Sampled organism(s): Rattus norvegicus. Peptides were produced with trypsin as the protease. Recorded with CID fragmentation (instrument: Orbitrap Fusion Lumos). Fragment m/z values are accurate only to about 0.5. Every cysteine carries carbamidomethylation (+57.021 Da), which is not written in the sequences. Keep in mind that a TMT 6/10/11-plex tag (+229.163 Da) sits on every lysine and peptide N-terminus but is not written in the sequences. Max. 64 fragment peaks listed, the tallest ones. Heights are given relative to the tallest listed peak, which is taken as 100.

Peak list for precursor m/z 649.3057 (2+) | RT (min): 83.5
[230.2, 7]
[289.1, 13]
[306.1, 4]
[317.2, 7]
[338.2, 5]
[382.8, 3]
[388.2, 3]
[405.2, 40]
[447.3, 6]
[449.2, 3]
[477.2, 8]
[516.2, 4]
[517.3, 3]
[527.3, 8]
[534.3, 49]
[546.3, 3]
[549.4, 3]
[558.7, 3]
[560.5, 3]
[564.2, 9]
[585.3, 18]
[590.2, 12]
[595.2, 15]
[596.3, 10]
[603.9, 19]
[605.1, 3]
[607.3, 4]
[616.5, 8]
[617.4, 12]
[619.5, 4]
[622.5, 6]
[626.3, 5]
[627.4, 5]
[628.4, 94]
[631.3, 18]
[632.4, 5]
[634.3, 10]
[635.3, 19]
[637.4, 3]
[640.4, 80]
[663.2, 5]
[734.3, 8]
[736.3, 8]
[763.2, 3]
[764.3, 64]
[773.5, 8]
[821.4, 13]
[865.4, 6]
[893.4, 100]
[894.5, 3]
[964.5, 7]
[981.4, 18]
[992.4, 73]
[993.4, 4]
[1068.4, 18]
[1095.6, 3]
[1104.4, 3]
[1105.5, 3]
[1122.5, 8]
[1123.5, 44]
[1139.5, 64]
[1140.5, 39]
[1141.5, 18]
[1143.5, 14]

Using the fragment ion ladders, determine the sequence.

The precursor appears at m/z 649.3057 with charge 2+; its neutral mass is 1296.597 Da.

y series from the C-terminal end, starting value H2O + H+ (19.018):
y2 306.1: +287.1 = possibly M + R, or T + W
y3 405.2: +99.1 = V
y4 534.3: +129.1 = E
y5 663.2: +128.9 = E
y6 734.3: +71.1 = A
y7 821.4: +87.1 = S
y8 981.4: +160.0 = C(+57.02)
From the end of the y ladder to the whole peptide (MH+): 316.2 = S with the terminal +229.16

The b ladder begins at 1.007 (a proton) and is read from the N-terminus:
b1 317.2: +316.2 = S with the terminal +229.16
b2 477.2: +160.0 = C(+57.02)
b3 564.2: +87.0 = S
b4 635.3: +71.1 = A
b5 764.3: +129.0 = E
b6 893.4: +129.1 = E
b7 992.4: +99.0 = V
b8 1123.5: +131.1 = M
From the last b ion to the whole peptide (MH+ - H2O): 156.1 = R

The matched peptide is SCSAEEVMR, calculated mass 1296.601 Da.

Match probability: 0.99
What each peak is: b6 (893.4); precursor-H2O^2 (640.4); b7 (992.4); b5 (764.3); y4 (534.3); b8 (1123.5); y3 (405.2); b4 (635.3); y8 (981.4); a1 or y2-NH3 (289.1); y7 (821.4); b4-H2O (617.4); b3 (564.2); y6 (734.3); a5 (736.3); b2 (477.2); b1 (317.2); a6 (865.4); y5 (663.2); a4 (607.3); b7 isotope (993.4); y4-H2O (516.2); y2 (306.1); b8-H2O (1105.5); a8 (1095.6); y3-NH3 (388.2); a2 (449.2); b3-H2O (546.3); b6 isotope (894.5)